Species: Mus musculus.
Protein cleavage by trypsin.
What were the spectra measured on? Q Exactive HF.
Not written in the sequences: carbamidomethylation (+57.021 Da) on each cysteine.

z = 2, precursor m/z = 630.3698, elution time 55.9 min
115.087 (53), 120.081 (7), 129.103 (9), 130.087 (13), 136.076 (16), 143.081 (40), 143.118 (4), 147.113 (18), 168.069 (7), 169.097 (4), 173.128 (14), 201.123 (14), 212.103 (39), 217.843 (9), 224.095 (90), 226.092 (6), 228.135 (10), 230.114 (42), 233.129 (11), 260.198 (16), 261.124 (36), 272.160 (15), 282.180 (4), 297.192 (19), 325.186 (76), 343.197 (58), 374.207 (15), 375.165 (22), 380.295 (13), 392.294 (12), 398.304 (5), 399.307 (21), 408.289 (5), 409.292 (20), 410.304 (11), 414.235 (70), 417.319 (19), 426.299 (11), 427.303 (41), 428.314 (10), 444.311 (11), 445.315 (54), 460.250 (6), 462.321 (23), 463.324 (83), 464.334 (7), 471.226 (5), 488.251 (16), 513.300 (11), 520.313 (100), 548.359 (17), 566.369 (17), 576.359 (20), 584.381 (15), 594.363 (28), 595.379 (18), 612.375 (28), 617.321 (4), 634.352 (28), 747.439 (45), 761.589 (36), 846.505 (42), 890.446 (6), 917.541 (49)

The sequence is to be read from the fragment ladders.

With a charge of 2+, the precursor at m/z 630.3698 amounts to 1258.725 Da as a neutral molecule.

y ions in order from the C-terminus, measured from water plus a proton (19.018):
y1 147.113: +128.095 = K
y2 260.198: +113.085 = L/I
y4 520.313: +260.115 = possibly L/I + M(+15.99), or P + Y (order not shown)
y5 634.352: +114.039 = N
y6 747.439: +113.087 = L/I
y7 846.505: +99.066 = V
y8 917.541: +71.036 = A
From the final y ion to the whole peptide (MH+): 342.19 = possibly R + W (order not shown)

Take a proton (1.007) as the start and read the b series from the N-terminus:
b ion 143.081: +142.074 = perhaps A + A
b ion 230.114: +87.033 = S
b ion 343.197: +113.083 = L/I
b ion 414.235: +71.038 = A
b ion 513.300: +99.065 = V

Partial sequence: {142.074}SLAVLN{260.115}LK. L = Leu or Ile.

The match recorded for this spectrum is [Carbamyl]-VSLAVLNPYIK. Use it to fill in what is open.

142.074 = [Carbamyl]-V (calculated 142.074)
260.115 = PY (calculated 260.116)
Total: 1258.729 Da calculated, 1258.725 Da from the precursor.

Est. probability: 90%
Fragment annotation:
115.087: a1
129.103: y1-18
130.087: y1-17
136.076: Imm-Y
143.081: b1
147.113: y1
173.128: int(SL-28)
201.123: int(SL)
212.103: b2-18
228.135: int(LN)
230.114: b2
233.129: int(PY-28)
260.198: y2
261.124: int(PY)
272.160: int(SLA)
325.186: b3-18
343.197: b3
374.207: int(PYI)
375.165: int(NPY)
414.235: b4
488.251: int(LNPY)
513.300: b5
520.313: y4
617.321: y5-17
634.352: y5
747.439: y6
846.505: y7
917.541: y8